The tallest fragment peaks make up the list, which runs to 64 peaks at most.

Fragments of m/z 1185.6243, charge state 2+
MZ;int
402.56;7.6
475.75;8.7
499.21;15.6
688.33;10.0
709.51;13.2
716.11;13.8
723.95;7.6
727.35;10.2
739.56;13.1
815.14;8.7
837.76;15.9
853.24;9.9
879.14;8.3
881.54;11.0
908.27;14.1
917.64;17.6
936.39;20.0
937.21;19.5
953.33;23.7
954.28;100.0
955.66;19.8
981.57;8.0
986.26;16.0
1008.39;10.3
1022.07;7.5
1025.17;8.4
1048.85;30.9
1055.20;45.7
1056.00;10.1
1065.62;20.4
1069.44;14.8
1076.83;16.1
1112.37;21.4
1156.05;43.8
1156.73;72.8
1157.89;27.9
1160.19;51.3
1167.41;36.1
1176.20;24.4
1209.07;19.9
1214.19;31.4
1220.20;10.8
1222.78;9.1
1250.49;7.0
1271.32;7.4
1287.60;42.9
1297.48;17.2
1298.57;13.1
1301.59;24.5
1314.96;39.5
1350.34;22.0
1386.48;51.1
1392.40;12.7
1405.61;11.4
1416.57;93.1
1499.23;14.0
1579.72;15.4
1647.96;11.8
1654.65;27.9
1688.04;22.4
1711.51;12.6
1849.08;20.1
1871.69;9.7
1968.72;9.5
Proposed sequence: NGDIVALDGVEMTPATVLATLNR - 90%
Monoisotopic mass: 2369.2261 Da | Error: +3.4 ppm | Measured neutral mass: 2369.234 Da | Order not fixed by the main ion series: N1-I4, A6-V10, P14-T20, L21-R23
Fragment ions: {"b10": 954.28, "y13": 1416.57, "y11": 1156.73, "y10": 1055.20, "y12": 1287.60, "b12": 1214.19, "y11 isotope": 1157.89, "b10-18 or y18^2": 936.39, "b13-18": 1297.48, "y19^2": 986.26, "b5": 499.21, "b13-18 isotope": 1298.57, "y18": 1871.69, "b20": 1968.72}

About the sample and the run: Enzyme: trypsin. Data were collected with CID fragmentation on LTQ Orbitrap. MS2 resolution: low (0.5 m/z tolerance).